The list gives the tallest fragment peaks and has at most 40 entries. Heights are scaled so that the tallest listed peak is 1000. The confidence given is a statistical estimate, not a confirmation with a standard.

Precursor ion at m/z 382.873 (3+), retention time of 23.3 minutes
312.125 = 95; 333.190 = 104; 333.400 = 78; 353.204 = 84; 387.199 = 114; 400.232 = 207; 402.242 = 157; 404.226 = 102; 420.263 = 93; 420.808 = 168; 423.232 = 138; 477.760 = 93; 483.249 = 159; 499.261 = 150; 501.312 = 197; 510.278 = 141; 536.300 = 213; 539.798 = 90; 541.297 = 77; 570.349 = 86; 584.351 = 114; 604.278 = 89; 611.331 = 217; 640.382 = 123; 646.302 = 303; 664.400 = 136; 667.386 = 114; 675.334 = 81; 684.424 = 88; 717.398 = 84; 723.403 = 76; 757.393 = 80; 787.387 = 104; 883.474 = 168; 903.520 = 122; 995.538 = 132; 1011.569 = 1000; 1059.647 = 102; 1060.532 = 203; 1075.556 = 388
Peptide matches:
#1 AGDRVM[+15.9949]VLNR: confident, 99%
Mods: oxidation on M6 | Molecular formula: C46H83N17O15S | Calculated mass: 1145.5975 Da | Explained intensity: 39% | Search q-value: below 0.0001 | Protein: Synaptic vesicle membrane protein VAT-1 homolog (VAT1, Q99536) | Measured neutral mass: 1145.597 Da
Matched peaks: 402.242 [y3], 501.312 [y4], 903.520 [y7], 1075.556 [y9], 499.261 [b5], 646.302 [b6], 584.351 [y5-CH4SO], 1011.569 [y9-CH4SO]

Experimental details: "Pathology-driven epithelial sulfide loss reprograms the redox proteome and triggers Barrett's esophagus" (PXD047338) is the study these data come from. The sample analysed here came from Homo sapiens. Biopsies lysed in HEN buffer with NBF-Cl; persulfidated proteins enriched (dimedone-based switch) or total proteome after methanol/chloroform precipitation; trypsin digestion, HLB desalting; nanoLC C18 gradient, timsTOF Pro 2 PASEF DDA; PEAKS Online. Cleaved with trypsin. Which instrument? timsTOF Pro 2.